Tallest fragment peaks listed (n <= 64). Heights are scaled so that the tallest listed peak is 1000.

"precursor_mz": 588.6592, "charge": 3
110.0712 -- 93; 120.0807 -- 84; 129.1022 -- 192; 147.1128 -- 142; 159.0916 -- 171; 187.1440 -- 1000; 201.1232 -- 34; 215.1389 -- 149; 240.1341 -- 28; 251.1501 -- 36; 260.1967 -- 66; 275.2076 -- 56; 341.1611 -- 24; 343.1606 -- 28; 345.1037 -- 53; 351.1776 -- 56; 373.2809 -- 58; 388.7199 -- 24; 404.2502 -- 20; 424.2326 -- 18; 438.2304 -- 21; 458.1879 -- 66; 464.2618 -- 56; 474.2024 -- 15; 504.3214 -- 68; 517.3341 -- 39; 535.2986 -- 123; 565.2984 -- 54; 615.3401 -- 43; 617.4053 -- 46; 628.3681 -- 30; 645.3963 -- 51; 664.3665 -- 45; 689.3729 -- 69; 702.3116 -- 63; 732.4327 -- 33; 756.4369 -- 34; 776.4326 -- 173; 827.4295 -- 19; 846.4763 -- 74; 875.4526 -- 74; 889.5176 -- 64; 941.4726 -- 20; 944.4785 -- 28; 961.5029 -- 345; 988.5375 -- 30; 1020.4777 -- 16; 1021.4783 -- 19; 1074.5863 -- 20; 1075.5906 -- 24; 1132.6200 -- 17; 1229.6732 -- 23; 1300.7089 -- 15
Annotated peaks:
mz,ion
147.1128,y1
275.2076,y2
404.2502,y3
517.3341,y4
645.3963,y5
776.4326,y6
388.7199,y6(2+)
889.5176,y7
1075.5906,y8
1132.6200,y9
1229.6732,y10
615.3401,y10(2+)
1300.7089,y11
351.1776,b3
464.2618,b4
535.2986,b5
689.3729,b7
875.4526,b8
438.2304,b8(2+)
988.5375,b9
129.1022,y1-H2O
628.3681,y5-NH3
341.1611,PGW internal
110.0712,immonium H
159.0916,immonium W
First choice: NVHLAPGWLMQLEKK (0.99)
PTMs: none
Chemical formula: C81H130N22O20S
Monoisotopic mass: 1762.9552 Da
Precursor mass error: +0.3 ppm
Explained intensity: 39%
Bond coverage: 12 of 14
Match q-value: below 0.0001
Measured neutral mass: 1762.956 Da

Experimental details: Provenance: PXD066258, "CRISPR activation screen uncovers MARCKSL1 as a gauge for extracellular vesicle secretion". The sample material stems from Homo sapiens. Protein digestion was performed with trypsin. Fragmentation type: HCD.